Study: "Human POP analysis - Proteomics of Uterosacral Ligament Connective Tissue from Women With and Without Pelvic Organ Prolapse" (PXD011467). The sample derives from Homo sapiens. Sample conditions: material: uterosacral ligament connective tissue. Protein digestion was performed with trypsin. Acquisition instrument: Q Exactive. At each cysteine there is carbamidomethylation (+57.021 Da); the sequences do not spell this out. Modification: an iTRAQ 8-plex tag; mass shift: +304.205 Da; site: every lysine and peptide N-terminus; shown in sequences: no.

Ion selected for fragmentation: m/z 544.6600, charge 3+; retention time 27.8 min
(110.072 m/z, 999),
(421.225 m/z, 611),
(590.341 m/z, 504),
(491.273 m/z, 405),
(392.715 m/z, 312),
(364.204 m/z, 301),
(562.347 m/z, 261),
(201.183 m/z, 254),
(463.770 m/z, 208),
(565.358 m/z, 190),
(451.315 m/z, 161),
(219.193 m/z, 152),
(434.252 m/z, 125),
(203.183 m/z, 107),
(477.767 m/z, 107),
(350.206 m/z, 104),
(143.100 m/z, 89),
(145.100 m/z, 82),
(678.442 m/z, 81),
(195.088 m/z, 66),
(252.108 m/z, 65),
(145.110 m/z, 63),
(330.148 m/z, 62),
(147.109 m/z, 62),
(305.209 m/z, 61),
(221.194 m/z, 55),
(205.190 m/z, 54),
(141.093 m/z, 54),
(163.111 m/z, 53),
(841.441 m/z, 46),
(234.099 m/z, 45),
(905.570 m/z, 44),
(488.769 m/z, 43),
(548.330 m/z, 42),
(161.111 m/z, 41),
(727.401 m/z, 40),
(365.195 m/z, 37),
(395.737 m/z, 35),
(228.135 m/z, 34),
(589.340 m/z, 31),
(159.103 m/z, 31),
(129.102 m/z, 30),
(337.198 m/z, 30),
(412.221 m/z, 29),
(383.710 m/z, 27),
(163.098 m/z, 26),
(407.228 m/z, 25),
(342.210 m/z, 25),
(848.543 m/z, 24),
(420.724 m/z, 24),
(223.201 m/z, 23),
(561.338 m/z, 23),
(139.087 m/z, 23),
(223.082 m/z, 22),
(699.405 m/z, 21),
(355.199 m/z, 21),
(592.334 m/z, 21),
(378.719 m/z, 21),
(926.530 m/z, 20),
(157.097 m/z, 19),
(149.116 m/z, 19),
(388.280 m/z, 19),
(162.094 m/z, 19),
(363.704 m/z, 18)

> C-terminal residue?
K (lysine).

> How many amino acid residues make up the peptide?
Peptide length = 10 residues.

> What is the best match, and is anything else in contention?
EGVHGGLINK
Certainty: confident, 99%
Could also be: nothing close

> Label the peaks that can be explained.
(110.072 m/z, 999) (Imm-H),
(421.225 m/z, 611) (b6++),
(590.341 m/z, 504) (b3),
(491.273 m/z, 405) (b2),
(392.715 m/z, 312) (b5++),
(364.204 m/z, 301) (b4++),
(562.347 m/z, 261) (a3),
(201.183 m/z, 254) (?),
(463.770 m/z, 208) (?),
(565.358 m/z, 190) (y2),
(451.315 m/z, 161) (y1),
(219.193 m/z, 152) (?),
(434.252 m/z, 125) (b1),
(203.183 m/z, 107) (?),
(477.767 m/z, 107) (b7++),
(350.206 m/z, 104) (?),
(143.100 m/z, 89) (?),
(145.100 m/z, 82) (?),
(678.442 m/z, 81) (y3),
(195.088 m/z, 66) (internal HG),
(252.108 m/z, 65) (internal HGG),
(145.110 m/z, 63) (?),
(330.148 m/z, 62) (?),
(147.109 m/z, 62) (?),
(305.209 m/z, 61) (whole tag),
(221.194 m/z, 55) (?),
(205.190 m/z, 54) (?),
(141.093 m/z, 54) (?),
(163.111 m/z, 53) (?),
(841.441 m/z, 46) (b6),
(234.099 m/z, 45) (?),
(905.570 m/z, 44) (y6),
(488.769 m/z, 43) (?),
(548.330 m/z, 42) (y2-NH3),
(161.111 m/z, 41) (?),
(727.401 m/z, 40) (b4),
(365.195 m/z, 37) (?),
(395.737 m/z, 35) (?),
(228.135 m/z, 34) (internal IN),
(589.340 m/z, 31) (?),
(159.103 m/z, 31) (?),
(129.102 m/z, 30) (internal GV-CO),
(337.198 m/z, 30) (?),
(412.221 m/z, 29) (b6-H2O++),
(383.710 m/z, 27) (b5-H2O++),
(163.098 m/z, 26) (?),
(407.228 m/z, 25) (?),
(342.210 m/z, 25) (?),
(848.543 m/z, 24) (y5),
(420.724 m/z, 24) (?),
(223.201 m/z, 23) (?),
(561.338 m/z, 23) (?),
(139.087 m/z, 23) (?),
(223.082 m/z, 22) (?),
(699.405 m/z, 21) (a4),
(355.199 m/z, 21) (b4-H2O++),
(592.334 m/z, 21) (?),
(378.719 m/z, 21) (?),
(926.530 m/z, 20) (?),
(157.097 m/z, 19) (internal GV),
(149.116 m/z, 19) (?),
(388.280 m/z, 19) (?),
(162.094 m/z, 19) (?),
(363.704 m/z, 18) (?)

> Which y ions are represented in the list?
y1, y2, y3, y5 and y6.

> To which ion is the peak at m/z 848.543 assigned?
The m/z 848.543 peak is y5, meaning the last 5 residues (GLINK), charge 1+.

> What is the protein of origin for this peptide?
Profilin-1 (PFN1, P07737), residues 117 to 126.